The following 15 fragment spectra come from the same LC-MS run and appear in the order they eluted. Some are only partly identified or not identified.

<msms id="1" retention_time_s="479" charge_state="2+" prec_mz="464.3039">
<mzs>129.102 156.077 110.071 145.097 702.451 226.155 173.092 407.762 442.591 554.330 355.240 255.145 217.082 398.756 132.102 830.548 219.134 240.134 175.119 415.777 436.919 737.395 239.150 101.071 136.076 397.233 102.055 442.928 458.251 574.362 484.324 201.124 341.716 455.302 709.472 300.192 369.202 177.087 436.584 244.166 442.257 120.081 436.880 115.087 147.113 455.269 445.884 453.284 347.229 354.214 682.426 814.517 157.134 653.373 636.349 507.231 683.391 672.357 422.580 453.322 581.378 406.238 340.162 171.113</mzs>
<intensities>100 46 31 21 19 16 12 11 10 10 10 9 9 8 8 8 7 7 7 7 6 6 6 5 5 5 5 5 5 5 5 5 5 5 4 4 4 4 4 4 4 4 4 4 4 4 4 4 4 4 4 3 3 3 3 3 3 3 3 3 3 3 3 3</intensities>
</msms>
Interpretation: PKKVQKSL (98%)
Bonds covered: 7 of 7
Residues whose order the peaks leave open: none
Assignments:
y1	132.102
y2	219.134
y3	347.229
y5	574.362
y6	702.451
y7	830.548
y7^2+	415.777
b2	226.155
b4	453.322
b5	581.378
b6	709.472
b6^2+	355.240
b7^2+	398.756
y2-H2O	201.124
p-H2O^2+	455.302
internal KKVQ	484.324
Q immonium	101.071

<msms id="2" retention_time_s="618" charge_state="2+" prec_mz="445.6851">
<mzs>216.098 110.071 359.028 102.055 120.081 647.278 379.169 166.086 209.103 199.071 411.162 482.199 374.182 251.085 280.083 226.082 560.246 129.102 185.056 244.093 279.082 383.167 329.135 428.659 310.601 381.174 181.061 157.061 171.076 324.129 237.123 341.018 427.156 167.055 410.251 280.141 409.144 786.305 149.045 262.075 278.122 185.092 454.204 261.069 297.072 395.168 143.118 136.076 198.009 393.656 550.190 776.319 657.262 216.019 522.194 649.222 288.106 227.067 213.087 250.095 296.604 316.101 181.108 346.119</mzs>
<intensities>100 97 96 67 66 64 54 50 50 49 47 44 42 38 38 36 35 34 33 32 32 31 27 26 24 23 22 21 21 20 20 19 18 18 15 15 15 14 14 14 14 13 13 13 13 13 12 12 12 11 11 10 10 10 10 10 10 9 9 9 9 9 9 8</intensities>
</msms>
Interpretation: NESDAHAF (95%)
Bonds covered: 6 of 7
Residues whose order the peaks leave open: D4-A5
Assignments:
y1	166.086
y2	237.123
y3	374.182
y5	560.246
y6	647.278
y7	776.319
b2	244.093
b2-H2O	226.082
b2-NH3	227.067
a2	216.098
internal AHA	280.141
internal DAH	324.129
internal DAHA	395.168
internal SDAH	411.162
E immonium	102.055
H immonium	110.071
F immonium	120.081

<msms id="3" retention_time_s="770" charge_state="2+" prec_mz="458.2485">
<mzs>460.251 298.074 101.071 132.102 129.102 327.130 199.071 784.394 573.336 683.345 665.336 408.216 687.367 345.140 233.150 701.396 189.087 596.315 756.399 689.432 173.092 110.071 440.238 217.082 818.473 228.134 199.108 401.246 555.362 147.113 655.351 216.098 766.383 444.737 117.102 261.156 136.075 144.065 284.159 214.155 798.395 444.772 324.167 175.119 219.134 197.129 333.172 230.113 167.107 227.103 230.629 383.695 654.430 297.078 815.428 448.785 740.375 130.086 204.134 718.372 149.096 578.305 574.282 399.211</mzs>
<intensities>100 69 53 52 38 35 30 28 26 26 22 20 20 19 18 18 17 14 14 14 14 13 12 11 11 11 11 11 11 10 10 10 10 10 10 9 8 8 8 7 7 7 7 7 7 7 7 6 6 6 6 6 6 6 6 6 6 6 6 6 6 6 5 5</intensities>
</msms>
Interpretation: APRPSSSTL (70%)
Assignments:
y1	132.102
y2	233.150
b6	596.315
b7	683.345
b8	784.394
b6-H2O	578.305
b7-H2O	665.336
b7-H2O^2+	333.172
b8-H2O	766.383
b8-H2O^2+	383.695
a7	655.351
a8	756.399

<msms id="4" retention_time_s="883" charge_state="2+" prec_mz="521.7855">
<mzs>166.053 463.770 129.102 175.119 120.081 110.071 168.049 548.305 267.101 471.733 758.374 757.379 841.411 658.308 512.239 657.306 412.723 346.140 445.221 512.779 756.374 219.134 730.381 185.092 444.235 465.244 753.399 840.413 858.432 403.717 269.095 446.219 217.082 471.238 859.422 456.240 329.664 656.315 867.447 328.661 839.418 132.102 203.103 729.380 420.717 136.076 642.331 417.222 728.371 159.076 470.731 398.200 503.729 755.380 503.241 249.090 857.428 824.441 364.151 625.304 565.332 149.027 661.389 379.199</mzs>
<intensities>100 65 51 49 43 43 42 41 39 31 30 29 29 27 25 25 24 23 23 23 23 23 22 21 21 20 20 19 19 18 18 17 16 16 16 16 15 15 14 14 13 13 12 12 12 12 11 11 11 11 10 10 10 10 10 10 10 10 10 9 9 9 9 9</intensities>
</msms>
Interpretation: no peptide assigned

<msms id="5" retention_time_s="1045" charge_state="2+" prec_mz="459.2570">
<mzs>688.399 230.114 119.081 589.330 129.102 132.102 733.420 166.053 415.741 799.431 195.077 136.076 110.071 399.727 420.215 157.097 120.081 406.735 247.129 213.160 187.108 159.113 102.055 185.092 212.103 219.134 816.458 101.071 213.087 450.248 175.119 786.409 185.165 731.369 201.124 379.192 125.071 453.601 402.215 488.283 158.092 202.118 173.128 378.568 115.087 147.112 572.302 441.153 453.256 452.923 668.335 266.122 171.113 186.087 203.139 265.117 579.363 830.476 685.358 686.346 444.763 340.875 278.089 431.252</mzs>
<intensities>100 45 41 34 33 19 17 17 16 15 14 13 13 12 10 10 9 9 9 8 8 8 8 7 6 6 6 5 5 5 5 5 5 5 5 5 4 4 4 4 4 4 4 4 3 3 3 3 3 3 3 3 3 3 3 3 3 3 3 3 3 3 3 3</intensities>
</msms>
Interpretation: TQVTREAI (98%)
Bonds covered: 6 of 7
Residues whose order the peaks leave open: R5-E6
Assignments:
y1	132.102
y2	203.139
y4	488.283
y5	589.330
y6	688.399
y7	816.458
b2	230.114
b7	786.409
y5-NH3	572.302
y7-NH3	799.431
y7-H2O^2+	399.727
b2-H2O	212.103
b2-NH3	213.087
a2	202.118
p-H2O^2+	450.248
internal VT-CO	173.128
internal VT	201.124
Q immonium	101.071
E immonium	102.055

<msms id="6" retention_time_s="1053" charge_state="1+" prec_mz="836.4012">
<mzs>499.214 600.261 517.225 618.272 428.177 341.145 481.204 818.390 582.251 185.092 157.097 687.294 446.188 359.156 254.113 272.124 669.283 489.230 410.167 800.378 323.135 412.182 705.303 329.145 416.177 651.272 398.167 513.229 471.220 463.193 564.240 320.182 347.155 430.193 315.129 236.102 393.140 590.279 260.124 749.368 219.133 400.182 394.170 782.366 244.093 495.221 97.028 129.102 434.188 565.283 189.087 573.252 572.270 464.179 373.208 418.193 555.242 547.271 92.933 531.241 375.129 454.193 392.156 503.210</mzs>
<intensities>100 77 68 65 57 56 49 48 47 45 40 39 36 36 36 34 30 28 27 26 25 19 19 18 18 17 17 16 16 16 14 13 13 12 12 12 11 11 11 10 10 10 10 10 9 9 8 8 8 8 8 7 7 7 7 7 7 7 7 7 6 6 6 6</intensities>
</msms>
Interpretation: SPSSSATSL (99%)
Bonds covered: 8 of 8
Residues whose order the peaks leave open: none
Assignments:
y2	219.133
y3	320.182
y6	565.283
y8	749.368
b2	185.092
b3	272.124
b4	359.156
b5	446.188
b6	517.225
b7	618.272
b8	705.303
y4-H2O	373.208
y6-H2O	547.271
b4-H2O	341.145
b5-H2O	428.177
b6-H2O	499.214
b7-H2O	600.261
b8-H2O	687.294
a2	157.097
a5	418.193
a6	489.230
a7	590.279
p-H2O	818.390
internal TS	189.087
internal SAT	260.124
internal SSAT	347.155
internal PSSSA	430.193
internal PSSSAT	531.241

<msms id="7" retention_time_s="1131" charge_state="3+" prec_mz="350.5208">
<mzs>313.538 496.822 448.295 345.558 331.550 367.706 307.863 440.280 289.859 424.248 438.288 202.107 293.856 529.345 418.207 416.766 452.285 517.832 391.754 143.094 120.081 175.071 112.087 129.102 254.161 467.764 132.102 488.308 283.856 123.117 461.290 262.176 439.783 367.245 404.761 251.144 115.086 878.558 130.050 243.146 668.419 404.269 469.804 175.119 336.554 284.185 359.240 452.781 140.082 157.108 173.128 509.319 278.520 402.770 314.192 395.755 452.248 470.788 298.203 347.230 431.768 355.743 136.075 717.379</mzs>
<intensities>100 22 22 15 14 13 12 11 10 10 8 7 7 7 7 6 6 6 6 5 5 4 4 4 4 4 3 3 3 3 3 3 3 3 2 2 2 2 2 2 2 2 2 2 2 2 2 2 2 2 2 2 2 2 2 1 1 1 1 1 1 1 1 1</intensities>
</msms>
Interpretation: DSLARGFQR (85%)
Bonds covered: 4 of 8
Residues whose order the peaks leave open: A4-Q8
Assignments:
y1	175.119
y6^2+	367.706
y7^2+	424.248
y8^2+	467.764
y1-H2O	157.108
y6-NH3	717.379
a2	175.071
R-NH3 immonium	112.087
F immonium	120.081

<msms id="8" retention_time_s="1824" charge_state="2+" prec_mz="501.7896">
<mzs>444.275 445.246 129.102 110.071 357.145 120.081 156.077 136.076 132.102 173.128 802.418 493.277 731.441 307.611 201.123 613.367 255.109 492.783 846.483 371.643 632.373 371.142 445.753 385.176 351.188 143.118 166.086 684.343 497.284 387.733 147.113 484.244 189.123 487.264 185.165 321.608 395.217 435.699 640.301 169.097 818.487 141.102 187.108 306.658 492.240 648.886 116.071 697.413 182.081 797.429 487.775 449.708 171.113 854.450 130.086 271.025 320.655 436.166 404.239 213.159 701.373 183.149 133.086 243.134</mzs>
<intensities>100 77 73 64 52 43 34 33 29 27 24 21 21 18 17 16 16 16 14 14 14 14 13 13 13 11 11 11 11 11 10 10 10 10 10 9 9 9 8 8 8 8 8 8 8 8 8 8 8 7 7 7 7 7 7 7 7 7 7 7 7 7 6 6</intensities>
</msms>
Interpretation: not identified

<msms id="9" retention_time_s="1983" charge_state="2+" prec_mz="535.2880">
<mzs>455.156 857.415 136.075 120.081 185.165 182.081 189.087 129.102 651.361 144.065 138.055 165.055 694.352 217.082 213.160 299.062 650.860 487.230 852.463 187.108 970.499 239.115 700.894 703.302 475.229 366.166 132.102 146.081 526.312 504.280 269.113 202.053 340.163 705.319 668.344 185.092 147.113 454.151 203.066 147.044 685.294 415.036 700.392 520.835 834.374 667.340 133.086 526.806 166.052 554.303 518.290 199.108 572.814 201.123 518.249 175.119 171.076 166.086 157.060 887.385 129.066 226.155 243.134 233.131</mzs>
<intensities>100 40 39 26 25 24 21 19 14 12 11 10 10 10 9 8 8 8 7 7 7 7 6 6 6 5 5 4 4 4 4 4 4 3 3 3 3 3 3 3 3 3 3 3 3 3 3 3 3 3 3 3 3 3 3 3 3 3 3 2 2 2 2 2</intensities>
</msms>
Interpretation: VLYSRAPTY (55%) / VLYLVHYY (25%)
Assignments, assuming the first:
y1	182.081
y6	694.352
y7	857.415
y8	970.499
b2	213.160
a2	185.165
Y immonium	136.075

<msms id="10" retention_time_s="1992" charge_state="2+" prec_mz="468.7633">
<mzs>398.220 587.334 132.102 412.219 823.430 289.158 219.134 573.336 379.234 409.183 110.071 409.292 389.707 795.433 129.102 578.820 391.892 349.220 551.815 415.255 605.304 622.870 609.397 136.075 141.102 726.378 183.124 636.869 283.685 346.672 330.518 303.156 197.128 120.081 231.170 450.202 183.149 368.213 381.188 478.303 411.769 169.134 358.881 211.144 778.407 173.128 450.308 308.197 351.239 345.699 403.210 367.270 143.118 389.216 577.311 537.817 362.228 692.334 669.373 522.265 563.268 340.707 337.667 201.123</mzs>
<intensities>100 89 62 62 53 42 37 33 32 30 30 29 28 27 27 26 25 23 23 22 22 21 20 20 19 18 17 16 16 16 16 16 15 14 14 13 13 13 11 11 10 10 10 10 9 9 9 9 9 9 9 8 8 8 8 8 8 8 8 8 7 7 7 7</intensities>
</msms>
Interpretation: IPSSHPVSL (80%)
Assignments:
y1	132.102
y2	219.134
y4	415.255
y7	726.378
y8	823.430
y8^2+	412.219
b2	211.144
b5	522.265
b8^2+	403.210
y2-H2O	201.123
a2	183.149
internal PSSH	409.183
internal PSSHPV	605.304
H immonium	110.071

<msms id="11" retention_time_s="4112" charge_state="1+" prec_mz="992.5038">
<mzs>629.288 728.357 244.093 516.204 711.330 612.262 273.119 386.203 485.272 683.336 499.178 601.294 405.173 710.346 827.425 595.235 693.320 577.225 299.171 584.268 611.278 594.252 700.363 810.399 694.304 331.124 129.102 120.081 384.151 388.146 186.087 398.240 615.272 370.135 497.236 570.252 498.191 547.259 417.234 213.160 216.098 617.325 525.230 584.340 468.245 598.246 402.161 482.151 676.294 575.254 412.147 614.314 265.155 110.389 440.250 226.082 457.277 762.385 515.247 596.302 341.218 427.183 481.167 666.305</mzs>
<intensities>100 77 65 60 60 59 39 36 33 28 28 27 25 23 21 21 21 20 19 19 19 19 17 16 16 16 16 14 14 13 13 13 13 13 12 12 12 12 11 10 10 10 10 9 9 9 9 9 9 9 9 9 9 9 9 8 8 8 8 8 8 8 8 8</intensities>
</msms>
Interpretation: NESGQLVVF (98%)
Bonds covered: 7 of 8
Residues whose order the peaks leave open: N1-E2
Assignments:
y2	265.155
b2	244.093
b3	331.124
b4	388.146
b5	516.204
b6	629.288
b7	728.357
b8	827.425
b4-H2O	370.135
b5-H2O	498.191
b5-NH3	499.178
b6-H2O	611.278
b6-NH3	612.262
b7-H2O	710.346
b7-NH3	711.330
b8-NH3	810.399
a2	216.098
a6	601.294
a7	700.363
internal GQ	186.087
internal LV	213.160
internal SGQ	273.119
internal GQL	299.171
internal QLV	341.218
internal SGQL	386.203
internal GQLV	398.240
internal ESGQ	402.161
F immonium	120.081

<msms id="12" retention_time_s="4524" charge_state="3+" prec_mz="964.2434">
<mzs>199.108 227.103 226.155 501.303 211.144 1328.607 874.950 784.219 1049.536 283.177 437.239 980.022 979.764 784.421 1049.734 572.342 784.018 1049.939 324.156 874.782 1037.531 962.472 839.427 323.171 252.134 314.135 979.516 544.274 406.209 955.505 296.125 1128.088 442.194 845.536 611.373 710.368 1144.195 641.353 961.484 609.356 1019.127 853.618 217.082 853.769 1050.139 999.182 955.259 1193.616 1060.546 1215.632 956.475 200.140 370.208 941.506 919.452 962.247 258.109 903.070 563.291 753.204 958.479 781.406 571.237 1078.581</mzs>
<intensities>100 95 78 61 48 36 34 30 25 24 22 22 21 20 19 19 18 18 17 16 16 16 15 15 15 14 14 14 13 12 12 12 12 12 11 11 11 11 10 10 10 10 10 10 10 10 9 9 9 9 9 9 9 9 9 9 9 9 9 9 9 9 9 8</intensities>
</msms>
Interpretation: unidentified

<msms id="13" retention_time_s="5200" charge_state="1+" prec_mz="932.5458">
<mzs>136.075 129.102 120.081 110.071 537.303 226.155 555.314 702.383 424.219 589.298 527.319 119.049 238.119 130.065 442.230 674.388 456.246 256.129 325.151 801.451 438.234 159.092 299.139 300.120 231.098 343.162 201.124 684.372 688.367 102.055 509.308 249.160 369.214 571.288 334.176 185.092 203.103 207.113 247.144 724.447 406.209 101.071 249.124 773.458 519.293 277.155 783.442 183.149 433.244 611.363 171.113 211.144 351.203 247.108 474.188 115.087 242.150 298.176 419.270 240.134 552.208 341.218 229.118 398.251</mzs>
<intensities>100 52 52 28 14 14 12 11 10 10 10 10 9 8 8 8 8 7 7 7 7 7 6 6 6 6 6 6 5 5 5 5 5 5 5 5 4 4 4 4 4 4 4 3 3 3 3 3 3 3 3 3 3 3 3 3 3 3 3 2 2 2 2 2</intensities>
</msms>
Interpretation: LPSASVFVL (90%)
Bonds covered: 7 of 8
Residues whose order the peaks leave open: L1-P2
Assignments:
b2	211.144
b3	298.176
b4	369.214
b5	456.246
b6	555.314
b7	702.383
b8	801.451
b4-H2O	351.203
b5-H2O	438.234
b6-H2O	537.303
b7-H2O	684.372
b8-H2O	783.442
a2	183.149
a4	341.218
a6	527.319
a7	674.388
a8	773.458
internal PSA-H2O	238.119
internal PSA	256.129
internal SVF	334.176
internal PSAS	343.162
internal SVFV	433.244
internal PSASV	442.230
internal PSASVF	589.298
F immonium	120.081

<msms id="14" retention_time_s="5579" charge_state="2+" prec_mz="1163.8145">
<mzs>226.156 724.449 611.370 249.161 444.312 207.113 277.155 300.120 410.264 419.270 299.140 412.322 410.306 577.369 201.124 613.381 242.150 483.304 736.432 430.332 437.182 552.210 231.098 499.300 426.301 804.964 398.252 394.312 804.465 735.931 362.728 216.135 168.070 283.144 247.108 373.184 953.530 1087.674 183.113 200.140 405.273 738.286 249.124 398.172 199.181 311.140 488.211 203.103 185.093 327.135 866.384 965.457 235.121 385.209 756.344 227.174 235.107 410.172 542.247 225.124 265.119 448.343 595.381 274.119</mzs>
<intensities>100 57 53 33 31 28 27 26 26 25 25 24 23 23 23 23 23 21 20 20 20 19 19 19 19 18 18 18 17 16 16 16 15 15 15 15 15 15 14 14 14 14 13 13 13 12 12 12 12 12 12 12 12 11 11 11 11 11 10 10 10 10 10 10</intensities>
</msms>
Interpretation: no peptide assigned

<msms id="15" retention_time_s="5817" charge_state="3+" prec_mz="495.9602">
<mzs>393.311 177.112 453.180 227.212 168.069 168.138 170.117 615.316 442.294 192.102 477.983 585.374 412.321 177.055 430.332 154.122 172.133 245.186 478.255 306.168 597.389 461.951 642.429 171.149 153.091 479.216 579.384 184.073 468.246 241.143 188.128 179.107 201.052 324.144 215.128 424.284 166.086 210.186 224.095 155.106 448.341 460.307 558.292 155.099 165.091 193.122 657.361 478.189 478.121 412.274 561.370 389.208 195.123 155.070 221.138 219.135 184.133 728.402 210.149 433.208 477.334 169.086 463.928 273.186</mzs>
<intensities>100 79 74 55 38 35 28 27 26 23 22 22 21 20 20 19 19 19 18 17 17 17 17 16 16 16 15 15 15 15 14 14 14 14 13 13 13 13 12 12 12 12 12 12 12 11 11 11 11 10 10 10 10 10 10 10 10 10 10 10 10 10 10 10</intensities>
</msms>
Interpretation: not identified

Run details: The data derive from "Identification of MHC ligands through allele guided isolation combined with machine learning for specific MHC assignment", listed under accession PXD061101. Species of origin: Homo sapiens. Sample details: strain: LP-1; material: cell line MHC class I immunopeptides; extract: 35% acetonitrile C18 elution. Was there a digestion step? No, the peptides were measured without protease treatment. The spectra come from Q Exactive, and fragmentation was by HCD.